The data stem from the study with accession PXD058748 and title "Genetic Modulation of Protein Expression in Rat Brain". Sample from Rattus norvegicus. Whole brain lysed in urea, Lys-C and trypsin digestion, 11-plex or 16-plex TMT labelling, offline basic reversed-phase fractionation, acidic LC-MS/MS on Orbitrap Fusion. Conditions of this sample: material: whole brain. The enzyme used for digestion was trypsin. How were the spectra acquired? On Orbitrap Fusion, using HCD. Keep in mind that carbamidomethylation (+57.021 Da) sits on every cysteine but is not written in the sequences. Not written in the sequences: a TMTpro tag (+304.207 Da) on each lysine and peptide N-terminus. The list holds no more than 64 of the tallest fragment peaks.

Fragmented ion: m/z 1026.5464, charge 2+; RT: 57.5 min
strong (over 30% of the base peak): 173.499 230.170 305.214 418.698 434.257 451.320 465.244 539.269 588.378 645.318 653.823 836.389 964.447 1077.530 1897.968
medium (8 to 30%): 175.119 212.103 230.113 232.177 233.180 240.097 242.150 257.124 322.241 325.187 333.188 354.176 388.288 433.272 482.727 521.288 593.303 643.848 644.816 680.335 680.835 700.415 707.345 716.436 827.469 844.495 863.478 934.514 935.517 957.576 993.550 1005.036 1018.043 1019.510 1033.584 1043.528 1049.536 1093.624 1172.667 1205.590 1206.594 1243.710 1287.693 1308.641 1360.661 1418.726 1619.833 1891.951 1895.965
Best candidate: ESLTQAVGLSTQAEGTR
Assignment confidence: 0.90
Mass error: -1.8 ppm | Share of listed intensity explained: 17% | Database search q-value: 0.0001 | Protein: Nucleoporin NUP188 (Nup188, F1LRC6) | Protein positions: 1634-1650
Assignments: intact tag 305.214, b1 434.257, y10 1019.510, y3 333.188, b5 863.478, y1 175.119, p-NH3++ 1018.043, b7 1033.584, y14 1418.726, b2 521.288, b6 934.514
Apparently also in the isolation window: CQNEQLQTAVTQQASQIQQHK/3 at m/z 1026.21, with y1 451.320, y2 588.378, b2 593.303, b3 707.345, y3 716.436, b4 836.389, y4 844.495, y5 957.576, b5 964.447, b6 1077.530, y7 1172.667, b7 1205.590, y8 1243.710